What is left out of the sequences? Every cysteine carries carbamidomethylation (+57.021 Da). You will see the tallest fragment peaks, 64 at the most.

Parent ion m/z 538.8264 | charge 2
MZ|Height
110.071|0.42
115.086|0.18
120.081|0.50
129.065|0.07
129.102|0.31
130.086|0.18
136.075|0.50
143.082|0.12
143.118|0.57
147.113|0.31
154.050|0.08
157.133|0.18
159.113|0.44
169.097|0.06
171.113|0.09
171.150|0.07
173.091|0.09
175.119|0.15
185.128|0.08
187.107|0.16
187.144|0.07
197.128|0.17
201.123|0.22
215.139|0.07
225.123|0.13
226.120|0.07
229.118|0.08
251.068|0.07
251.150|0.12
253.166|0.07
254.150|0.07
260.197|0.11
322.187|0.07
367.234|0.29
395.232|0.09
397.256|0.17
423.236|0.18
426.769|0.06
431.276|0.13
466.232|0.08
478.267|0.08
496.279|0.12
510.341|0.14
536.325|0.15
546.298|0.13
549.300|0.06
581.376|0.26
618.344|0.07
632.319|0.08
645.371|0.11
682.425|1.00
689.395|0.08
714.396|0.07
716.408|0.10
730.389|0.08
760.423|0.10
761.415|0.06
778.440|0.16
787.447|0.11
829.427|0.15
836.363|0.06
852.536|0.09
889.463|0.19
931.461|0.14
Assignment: (-18.01)-ELGITALHIK, probability 70% / anything else, probability 30%
Fragment ions: Imm-H (110.071) | y(1)-H2O (129.102) | y(1)-NH3 (130.086) | y(1) (147.113) | a(2) (197.128) | b(2) (225.123) | a(3) (254.150) | y(2) (260.197) | int(ALH) (322.187) | a(4) (367.234) | b(4) (395.232) | y(3) (397.256) | int(TALH) (423.236) | y(8)++ (426.769) | b(5)-H2O (478.267) | b(5) (496.279) | y(4) (510.341) | b(6)-H2O (549.300) | y(5) (581.376) | y(6) (682.425) | y(8) (852.536)

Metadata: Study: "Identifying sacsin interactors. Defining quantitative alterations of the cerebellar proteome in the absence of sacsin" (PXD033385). Species listed for the study: Homo sapiens and Mus musculus. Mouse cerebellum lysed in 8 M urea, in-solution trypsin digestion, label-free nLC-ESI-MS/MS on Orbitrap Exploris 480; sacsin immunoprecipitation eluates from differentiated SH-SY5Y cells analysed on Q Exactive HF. Sample conditions: strain: C57BL/6; material: cerebellum; genotype: Sacs knockout; extract: whole tissue lysate (8 M urea); method: Orbitrap Exploris 480. The protease here was trypsin. Peptides were fragmented with HCD.